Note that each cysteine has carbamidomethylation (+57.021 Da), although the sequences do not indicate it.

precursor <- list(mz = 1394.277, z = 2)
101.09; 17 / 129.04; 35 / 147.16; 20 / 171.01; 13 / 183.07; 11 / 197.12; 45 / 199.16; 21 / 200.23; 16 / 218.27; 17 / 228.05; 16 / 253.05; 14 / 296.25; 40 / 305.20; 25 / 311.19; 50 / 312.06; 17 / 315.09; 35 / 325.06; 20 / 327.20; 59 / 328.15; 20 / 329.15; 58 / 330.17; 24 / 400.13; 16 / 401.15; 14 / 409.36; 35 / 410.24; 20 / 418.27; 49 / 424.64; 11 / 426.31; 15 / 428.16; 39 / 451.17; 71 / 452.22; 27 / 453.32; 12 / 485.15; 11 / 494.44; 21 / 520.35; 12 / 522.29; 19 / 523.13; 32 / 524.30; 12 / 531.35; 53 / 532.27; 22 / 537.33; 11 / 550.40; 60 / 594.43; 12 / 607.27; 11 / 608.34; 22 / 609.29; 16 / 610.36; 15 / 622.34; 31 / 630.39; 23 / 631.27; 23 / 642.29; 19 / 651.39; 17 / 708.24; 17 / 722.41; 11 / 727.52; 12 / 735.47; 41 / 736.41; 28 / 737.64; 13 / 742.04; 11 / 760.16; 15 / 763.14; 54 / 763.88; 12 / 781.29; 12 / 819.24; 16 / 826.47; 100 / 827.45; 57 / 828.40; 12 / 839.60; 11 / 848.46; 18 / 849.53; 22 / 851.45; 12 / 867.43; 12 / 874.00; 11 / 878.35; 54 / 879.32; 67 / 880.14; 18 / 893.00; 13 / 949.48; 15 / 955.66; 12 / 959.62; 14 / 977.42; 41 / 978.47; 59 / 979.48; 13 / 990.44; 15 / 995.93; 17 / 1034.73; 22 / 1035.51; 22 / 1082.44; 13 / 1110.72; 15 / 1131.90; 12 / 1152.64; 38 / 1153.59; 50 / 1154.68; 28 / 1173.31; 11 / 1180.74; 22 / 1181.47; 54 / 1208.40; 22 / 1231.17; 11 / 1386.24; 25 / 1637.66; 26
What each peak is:
y1 +K	147.16
y3 +SA	305.20
y4 +L	418.27
y5 +I	531.35
y6 +V	630.39
y8 +PV	826.47
y11 +PTK	1152.64
y18^2	955.66
y22^2	1180.74
b3 +ISQ	329.15
b4 +V	428.16
b8	878.35
b9 +V	977.42
y1-18	129.04
b2-18	183.07
b3-18	311.19
b6-18	608.34
a9	949.48
a4 or y4-18	400.13
y5 13C	532.27
y8 13C	827.45
Proposed peptide: ISQVPTHDVGPYQNVPTKPVVILSAK
How sure: almost certain, 99%
Molecular formula: C127H207N33O37 | Calculated monoisotopic mass: 2786.5331 Da | Share of listed intensity explained: 30% | Bonds covered: 11 of 25 | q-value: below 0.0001

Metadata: The sample under study is from Salmonella phage SPN3US. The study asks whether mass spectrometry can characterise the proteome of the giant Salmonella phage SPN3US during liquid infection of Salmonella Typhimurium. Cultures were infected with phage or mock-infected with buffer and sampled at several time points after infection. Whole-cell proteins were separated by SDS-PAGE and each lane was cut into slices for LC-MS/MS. Experimental condition: material: cells; medium: M9CA medium with glucose. Peptides were produced with trypsin as the protease. The mass spectrometer was Orbitrap Fusion Lumos. Fragment m/z values are accurate only to about 0.5.